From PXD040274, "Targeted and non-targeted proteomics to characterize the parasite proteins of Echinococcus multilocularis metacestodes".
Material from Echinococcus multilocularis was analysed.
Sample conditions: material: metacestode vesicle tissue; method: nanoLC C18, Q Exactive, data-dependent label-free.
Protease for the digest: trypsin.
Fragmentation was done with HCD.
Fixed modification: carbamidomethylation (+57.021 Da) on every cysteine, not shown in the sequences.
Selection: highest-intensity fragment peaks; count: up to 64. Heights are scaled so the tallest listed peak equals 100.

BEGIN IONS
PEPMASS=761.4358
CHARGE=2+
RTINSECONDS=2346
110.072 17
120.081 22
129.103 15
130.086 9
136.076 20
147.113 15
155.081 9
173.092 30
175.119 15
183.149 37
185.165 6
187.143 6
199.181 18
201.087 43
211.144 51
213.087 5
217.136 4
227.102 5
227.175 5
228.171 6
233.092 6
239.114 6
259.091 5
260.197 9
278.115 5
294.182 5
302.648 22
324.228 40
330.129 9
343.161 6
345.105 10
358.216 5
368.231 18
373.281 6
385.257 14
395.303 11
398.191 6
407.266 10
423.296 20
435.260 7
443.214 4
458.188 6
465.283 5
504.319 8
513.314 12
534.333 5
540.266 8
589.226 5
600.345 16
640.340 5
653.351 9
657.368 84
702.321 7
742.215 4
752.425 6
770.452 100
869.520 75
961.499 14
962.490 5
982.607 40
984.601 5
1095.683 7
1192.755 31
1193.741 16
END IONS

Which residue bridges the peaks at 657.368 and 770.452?
The residue mass of leucine or isoleucine (L/I) is 113.084, which matches the gap of 113.084.

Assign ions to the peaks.
175.119  y1+ +R
385.257  y3+ +PL
513.314  y5+ +GA
600.345  y6+ +S
657.368  y7+ +G
770.452  y8+ +L
869.520  y9+ +V
435.260  y9++
982.607  y10+ +L
1095.683  y11+ +L
201.087  b2+ +AE
330.129  b3+ +E
540.266  b5+ +PL
653.351  b6+ +L
752.425  b7+ +V
368.231  y3-NH3+
640.340  y7-NH3+
173.092  a2+
183.149  PL-CO internal
211.144  PL internal
227.102  EP internal
259.091  EE internal
324.228  PLL internal
423.296  PLLV internal

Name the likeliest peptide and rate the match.
AEEPLLVLGSGAPLR
How sure: very high, 99%
Probably co-isolated: IITHPNFNGNTLDNDIMLIK (3+), giving y1+ 147.113, b2+ 227.175, y2+ 260.197, y3+ 373.281, b4+ 465.283, y4+ 504.319, y8+ 961.499